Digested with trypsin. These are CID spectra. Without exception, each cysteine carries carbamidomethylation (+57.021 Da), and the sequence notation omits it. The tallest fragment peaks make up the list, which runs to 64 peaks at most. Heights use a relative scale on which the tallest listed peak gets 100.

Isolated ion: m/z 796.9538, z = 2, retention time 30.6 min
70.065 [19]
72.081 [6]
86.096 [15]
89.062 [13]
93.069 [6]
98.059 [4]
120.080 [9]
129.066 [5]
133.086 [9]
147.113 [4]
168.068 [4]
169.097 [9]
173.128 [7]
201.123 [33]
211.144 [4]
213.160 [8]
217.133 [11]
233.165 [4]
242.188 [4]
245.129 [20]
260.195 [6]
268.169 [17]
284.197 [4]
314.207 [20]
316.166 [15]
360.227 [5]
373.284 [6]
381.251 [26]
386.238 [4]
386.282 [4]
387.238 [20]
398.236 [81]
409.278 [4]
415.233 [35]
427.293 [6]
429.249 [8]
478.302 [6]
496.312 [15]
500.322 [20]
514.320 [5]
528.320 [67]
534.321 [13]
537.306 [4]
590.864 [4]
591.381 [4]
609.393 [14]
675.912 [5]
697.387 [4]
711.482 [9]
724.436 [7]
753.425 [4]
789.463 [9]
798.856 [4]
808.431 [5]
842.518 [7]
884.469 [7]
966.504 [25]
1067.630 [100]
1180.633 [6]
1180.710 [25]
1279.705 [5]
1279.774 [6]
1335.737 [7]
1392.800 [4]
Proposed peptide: TVIVTIPAFEFSLR
Match confidence: fairly confident, 90%
Close rivals: none
Calculated monoisotopic mass: 1591.8974 Da; Mass error: -2.7 ppm; Matched intensity: 25%; Cleavages seen: 5 of 13; Neutral mass: 1591.893 Da; Stretches of unproven order: T1-V2, P7-R14
Annotation: 70.065 [immonium P] | 72.081 [immonium V] | 86.096 [immonium L/I] | 120.080 [immonium F] | 173.128 [a2] | 201.123 [b2] | 314.207 [b3] | 316.166 [internal PAF] | 427.293 [internal IVTI] | 429.249 [internal IPAF] | 496.312 [b5-H2O] | 514.320 [b5] | 609.393 [b6-H2O] | 966.504 [y8] | 1180.633 [y10] | 1279.705 [y11] | 1392.800 [y12]